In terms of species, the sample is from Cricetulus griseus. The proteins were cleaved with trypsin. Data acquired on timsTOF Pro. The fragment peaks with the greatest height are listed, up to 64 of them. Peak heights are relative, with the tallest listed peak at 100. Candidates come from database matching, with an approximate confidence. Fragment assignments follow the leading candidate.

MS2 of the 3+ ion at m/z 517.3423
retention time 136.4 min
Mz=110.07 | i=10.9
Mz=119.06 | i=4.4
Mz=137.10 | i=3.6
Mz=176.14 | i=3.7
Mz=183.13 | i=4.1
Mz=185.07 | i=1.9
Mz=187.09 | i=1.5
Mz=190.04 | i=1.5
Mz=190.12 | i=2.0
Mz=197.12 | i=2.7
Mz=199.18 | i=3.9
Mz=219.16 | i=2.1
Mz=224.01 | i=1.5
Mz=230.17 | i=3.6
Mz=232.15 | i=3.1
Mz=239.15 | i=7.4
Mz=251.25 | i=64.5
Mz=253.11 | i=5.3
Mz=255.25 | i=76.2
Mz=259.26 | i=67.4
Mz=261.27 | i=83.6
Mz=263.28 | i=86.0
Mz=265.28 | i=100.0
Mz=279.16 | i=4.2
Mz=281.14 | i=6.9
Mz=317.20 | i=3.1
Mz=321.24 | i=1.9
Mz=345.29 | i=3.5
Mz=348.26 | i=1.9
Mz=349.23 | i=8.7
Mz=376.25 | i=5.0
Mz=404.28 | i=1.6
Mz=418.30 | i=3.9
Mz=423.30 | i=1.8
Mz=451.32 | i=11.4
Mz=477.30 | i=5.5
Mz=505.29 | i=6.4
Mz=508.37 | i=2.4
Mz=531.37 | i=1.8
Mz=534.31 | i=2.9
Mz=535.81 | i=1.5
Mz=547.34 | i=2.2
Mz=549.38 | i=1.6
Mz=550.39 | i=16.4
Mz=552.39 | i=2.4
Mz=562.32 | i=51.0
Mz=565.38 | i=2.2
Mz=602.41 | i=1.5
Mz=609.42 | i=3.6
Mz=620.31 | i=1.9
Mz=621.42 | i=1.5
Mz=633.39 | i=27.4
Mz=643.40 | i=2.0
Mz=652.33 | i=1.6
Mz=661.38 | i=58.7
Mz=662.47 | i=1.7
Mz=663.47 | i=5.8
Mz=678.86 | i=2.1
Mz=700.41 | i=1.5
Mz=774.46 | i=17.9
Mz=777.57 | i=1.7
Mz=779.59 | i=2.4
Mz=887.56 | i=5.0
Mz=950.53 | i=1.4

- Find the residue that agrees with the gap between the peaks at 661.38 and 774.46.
  The gap amounts to 113.08; the matching residue is leucine or isoleucine (L/I) at residue mass 113.08.

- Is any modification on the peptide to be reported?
  Yes, the peptide is modified: a TMTpro tag on the N-terminus and a TMTpro tag on K9.

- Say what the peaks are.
  348.26 → a1
376.25 → b1
451.32 → y1
477.30 → a2
505.29 → b2
534.31 → a3
550.39 → y2
562.32 → b3
633.39 → a4
661.38 → b4
663.47 → y3
774.46 → b5
887.56 → b6

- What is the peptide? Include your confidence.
  - [+304.2071]-AEGVLLLVK[+304.2071] | 99%